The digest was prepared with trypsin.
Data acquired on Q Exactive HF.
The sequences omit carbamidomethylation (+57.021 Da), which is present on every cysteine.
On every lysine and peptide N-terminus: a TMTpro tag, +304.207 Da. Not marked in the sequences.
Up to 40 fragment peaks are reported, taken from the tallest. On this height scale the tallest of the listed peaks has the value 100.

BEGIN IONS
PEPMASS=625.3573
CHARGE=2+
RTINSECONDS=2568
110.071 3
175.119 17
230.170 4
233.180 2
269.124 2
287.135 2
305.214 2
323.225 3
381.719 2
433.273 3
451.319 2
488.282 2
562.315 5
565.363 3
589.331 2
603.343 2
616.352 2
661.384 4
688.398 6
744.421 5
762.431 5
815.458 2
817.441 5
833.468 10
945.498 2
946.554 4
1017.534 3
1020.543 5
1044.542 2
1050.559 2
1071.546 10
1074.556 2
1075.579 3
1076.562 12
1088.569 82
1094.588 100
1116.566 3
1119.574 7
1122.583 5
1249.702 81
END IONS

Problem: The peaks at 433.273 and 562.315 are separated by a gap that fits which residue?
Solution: The residue mass of glutamate (E) is 129.043, which matches the gap of 129.042.

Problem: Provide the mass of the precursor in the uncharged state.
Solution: By the relation M = (m/z − 1.00728) × 2, M is 1248.700 Da.

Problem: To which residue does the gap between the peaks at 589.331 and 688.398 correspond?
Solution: It works out to 99.067, which fits valine (V) (residue mass 99.068).

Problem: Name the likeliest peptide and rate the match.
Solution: QEVTALER
Estimated confidence: secure, 99%

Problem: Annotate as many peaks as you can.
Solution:
1249.70,precursor+
175.12,y1+
833.47,b5+
688.40,y6+
744.42,b4-H2O+
562.32,b2+
762.43,b4+
817.44,y7+
661.38,b3+
946.55,b6+
433.27,b1+
287.14,y2-NH3+
589.33,y5+
305.21,tag ion
616.35,precursor-H2O++
488.28,y4+
815.46,b5-H2O+

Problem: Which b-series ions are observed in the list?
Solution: b1, b2, b3, b4, b5 and b6.

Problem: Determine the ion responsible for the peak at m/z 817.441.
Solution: m/z 817.441 is assigned as y7+, that is, the last 7 residues (EVTALER), charge 1+.

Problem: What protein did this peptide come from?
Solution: Family with sequence similarity 114, member A2 (Fam114a2, A0ABK0LAK6), residues 404 to 411.

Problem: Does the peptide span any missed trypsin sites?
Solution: Zero missed sites.